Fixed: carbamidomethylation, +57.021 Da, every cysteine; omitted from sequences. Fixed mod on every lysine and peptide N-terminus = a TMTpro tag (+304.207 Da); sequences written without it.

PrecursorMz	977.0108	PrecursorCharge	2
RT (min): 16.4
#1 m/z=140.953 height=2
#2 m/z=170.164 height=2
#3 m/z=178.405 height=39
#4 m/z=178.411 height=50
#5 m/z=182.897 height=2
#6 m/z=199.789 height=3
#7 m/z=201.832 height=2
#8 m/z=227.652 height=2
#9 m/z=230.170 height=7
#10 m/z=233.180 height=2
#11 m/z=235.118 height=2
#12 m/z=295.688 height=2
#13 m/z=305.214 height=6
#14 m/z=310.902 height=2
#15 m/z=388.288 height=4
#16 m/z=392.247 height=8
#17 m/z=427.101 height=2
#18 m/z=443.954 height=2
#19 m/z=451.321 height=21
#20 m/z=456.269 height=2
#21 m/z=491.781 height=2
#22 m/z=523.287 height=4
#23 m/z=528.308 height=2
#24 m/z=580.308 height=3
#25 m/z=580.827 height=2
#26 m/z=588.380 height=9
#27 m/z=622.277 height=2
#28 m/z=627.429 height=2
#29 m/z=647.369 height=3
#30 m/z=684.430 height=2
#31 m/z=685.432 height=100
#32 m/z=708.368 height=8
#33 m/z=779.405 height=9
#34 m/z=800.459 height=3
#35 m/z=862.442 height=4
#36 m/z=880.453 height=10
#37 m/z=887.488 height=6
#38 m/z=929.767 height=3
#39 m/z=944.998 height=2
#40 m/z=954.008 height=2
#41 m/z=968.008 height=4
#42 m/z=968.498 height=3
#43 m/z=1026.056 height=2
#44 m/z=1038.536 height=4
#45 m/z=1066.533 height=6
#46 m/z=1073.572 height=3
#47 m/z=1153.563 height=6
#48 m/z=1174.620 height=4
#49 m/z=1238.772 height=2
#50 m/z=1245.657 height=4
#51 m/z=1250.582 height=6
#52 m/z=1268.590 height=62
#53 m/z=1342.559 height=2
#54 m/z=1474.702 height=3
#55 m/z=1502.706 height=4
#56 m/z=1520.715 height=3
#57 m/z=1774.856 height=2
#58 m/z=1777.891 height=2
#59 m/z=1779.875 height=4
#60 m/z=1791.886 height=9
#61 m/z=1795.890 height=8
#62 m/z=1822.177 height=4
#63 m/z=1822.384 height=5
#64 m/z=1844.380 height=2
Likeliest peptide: SMGQATWSDPHK
Estimated probability: 0.99
PTMs: only the fixed ones | Monoisotopic mass: 1952.0071 Da | Precursor mass error: -0.0 ppm | Matched intensity: 61% | Bond coverage: 11 of 11 | Specificity: one end was not made by the enzyme | Order taken from the database: none
Peak assignments:
m/z 235.118: int(PH)
m/z 305.214: intact tag
m/z 392.247: b1+
m/z 451.321: y1+
m/z 523.287: b2+
m/z 580.308: b3+
m/z 588.380: y2+
m/z 685.432: y3+
m/z 708.368: b4+
m/z 779.405: b5+
m/z 800.459: y4+
m/z 862.442: b6-H2O+
m/z 880.453: b6+
m/z 887.488: y5+
m/z 968.008: parent-H2O++
m/z 968.498: parent-NH3++
m/z 1038.536: a7+
m/z 1066.533: b7+
m/z 1073.572: y6+
m/z 1153.563: b8+
m/z 1174.620: y7+
m/z 1245.657: y8+
m/z 1250.582: b9-H2O+
m/z 1268.590: b9+
m/z 1474.702: a11+
m/z 1502.706: b11+

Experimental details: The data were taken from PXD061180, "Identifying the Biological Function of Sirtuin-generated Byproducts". The sample under study is from Homo sapiens. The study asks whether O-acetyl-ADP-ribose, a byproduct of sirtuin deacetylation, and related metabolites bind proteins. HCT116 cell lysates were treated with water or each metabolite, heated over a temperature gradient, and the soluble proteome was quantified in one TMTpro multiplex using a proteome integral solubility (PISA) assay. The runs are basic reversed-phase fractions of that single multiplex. The sample: strain: HCT116; material: cell lysate; extract: soluble fraction after 48-58 °C heat gradient; multiplexed treatments: water control, O-acetyl-ADP-ribose, ADP-ribose, nicotinamide, NAD, AMP (1 mM each). Proteolytic enzyme: trypsin. MS/MS on Orbitrap Fusion Lumos, fragmentation by HCD.